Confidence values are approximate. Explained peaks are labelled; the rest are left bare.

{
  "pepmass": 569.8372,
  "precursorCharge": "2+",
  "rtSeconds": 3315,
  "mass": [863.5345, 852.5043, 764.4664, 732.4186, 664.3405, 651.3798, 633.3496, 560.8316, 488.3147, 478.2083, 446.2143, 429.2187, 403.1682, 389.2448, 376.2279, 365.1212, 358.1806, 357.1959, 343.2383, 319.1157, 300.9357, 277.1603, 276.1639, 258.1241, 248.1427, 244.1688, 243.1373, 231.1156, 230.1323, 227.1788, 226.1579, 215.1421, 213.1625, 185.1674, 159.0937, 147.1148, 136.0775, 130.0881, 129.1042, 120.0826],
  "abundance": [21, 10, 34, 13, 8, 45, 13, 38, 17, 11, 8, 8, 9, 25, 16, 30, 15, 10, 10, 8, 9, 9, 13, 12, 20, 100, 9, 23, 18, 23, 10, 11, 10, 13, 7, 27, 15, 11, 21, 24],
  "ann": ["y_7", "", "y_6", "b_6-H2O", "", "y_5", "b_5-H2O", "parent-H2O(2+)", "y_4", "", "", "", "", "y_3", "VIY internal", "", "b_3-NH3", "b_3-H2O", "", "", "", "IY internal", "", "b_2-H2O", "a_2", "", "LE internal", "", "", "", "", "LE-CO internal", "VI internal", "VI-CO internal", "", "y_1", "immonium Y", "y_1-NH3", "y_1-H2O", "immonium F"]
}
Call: QFVIYVLEK
ID confidence: confident, 99%
Could also be: none
Mods: none
Theoretical neutral mass: 1137.6434 Da
Error: +14.4 ppm
Matched intensity: 58%
Cleavages seen: 6 of 8
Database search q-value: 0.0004
From protein: Ribonuclease P protein component (rnpA, A0A2R8A454)
Species: Carnobacterium divergens
Neutral mass: 1137.660 Da

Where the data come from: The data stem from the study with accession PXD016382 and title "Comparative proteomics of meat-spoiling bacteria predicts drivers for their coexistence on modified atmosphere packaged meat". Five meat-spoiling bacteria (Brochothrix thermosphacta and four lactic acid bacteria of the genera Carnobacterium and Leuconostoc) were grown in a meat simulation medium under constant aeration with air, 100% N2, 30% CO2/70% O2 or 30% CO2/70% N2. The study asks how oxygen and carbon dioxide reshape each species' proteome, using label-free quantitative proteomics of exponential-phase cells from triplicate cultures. Conditions of this sample: material: bacterial cells; medium: meat simulation medium; time: exponential growth phase. The proteins underwent trypsin digestion. Mass spectrometer: Q Exactive HF-X. Fragmentation method: HCD.